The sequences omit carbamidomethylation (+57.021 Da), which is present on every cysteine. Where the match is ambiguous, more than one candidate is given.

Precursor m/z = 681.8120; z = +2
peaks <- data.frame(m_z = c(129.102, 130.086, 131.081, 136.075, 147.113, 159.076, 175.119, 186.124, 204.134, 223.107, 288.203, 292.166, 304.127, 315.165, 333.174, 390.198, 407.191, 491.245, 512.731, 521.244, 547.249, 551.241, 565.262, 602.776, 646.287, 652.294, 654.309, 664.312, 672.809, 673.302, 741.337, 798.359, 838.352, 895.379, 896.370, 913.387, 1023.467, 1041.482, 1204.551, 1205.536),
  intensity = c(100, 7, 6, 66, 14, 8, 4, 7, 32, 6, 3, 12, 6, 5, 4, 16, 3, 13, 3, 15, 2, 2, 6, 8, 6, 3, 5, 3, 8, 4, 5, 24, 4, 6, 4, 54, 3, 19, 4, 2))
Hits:
- ASYKDGSYTGEGK 0.99
Mods: none; Elemental formula: C58H87N15O23; Calculated monoisotopic mass: 1361.6099 Da; Precursor mass error: -0.3 ppm; Backbone bonds with an ion: 12 of 12; Peptide ends: one end was not made by the enzyme
Fragment annotation:
y1-18 129.102
y1-17 130.086
a2 131.081
immonium Y 136.075
y1 147.113
b2 159.076
y2-18 186.124
y2 204.134
internal YK 292.166
b3-18 304.127
y3-18 315.165
y3 333.174
y4 390.198
internal YKD 407.191
y5 491.245
y10-17^2 512.731
y10^2 521.244
b5-18 547.249
b5 565.262
y11^2 602.776
y12^2 646.287
y6 654.309
parent-18^2 672.809
parent-17^2 673.302
y7 741.337
y8 798.359
y9-18 895.379
y9-17 896.370
y9 913.387
y10-18 1023.467
y10 1041.482
y11 1204.551

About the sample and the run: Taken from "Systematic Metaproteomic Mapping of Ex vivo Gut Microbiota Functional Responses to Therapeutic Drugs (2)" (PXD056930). Conditions of this sample: organism: human gut metagenome; material: feces (ex vivo cultured gut microbiota). For digestion, trypsin was used. The measurements used Orbitrap Exploris 480 as the mass spectrometer and HCD for fragmentation.